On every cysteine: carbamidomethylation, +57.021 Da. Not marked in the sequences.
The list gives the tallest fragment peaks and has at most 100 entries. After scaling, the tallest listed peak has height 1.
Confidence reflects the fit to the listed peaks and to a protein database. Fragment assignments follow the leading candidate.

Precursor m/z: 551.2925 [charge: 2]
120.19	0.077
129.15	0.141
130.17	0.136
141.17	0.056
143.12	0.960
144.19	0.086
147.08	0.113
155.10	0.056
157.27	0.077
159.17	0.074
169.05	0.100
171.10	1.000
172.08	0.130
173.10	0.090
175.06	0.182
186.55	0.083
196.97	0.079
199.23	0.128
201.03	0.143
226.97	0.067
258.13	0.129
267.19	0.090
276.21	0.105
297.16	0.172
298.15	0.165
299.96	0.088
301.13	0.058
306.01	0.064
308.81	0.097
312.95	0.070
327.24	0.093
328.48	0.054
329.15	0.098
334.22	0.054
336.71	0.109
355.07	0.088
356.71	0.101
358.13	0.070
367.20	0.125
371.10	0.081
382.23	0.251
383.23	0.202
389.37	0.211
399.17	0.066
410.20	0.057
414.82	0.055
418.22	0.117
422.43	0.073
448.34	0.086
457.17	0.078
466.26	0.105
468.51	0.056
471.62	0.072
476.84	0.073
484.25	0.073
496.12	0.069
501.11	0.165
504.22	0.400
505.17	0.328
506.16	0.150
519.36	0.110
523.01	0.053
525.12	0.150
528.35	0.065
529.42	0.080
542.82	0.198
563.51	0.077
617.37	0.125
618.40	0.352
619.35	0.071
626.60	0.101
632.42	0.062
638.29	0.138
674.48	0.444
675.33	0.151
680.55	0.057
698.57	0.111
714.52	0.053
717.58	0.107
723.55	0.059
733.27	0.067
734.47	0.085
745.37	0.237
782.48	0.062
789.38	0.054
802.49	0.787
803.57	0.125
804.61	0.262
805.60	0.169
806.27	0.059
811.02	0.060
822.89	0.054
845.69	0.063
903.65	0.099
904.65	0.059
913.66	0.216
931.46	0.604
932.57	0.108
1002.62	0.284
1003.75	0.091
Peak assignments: [(147.08, "y1+ +K"), (276.21, "y2+ +E"), (389.37, "y3+ +L"), (504.22, "y4+ +D"), (617.37, "y5+ +I"), (674.48, "y6+ +G"), (745.37, "y7+ +A"), (802.49, "y8+ +G"), (931.46, "y9+ +E"), (466.26, "y9++"), (1002.62, "y10+ +A"), (171.10, "b2+ +VA"), (129.15, "y1-H2O+"), (258.13, "y2-H2O+"), (410.20, "b5-H2O+"), (143.12, "a2+"), (675.33, "y6+ 13C"), (803.57, "y8+ 13C"), (932.57, "y9+ 13C"), (1003.75, "y10+ 13C")]
Candidate: VAEGAGIDLEK
ID confidence: 99%
Mods: none
Theoretical neutral mass: 1100.5714 Da
Precursor error: -0.8 ppm
Intensity explained: 43%
Backbone bonds with an ion: 10 of 10
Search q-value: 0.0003
Neutral mass: 1100.570 Da
Stretches of unproven order: none

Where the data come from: The sample derives from Methylorubrum extorquens PA1. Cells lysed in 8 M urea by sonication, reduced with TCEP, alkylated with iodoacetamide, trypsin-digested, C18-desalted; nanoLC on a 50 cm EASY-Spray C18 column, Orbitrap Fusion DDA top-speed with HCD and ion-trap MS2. Sample conditions: strain: PA1; material: bacterial cells. For digestion, trypsin was used. Spectra were acquired by HCD fragmentation; the instrument was Orbitrap Fusion. Fragments were measured at unit resolution, so match them within 0.5 m/z.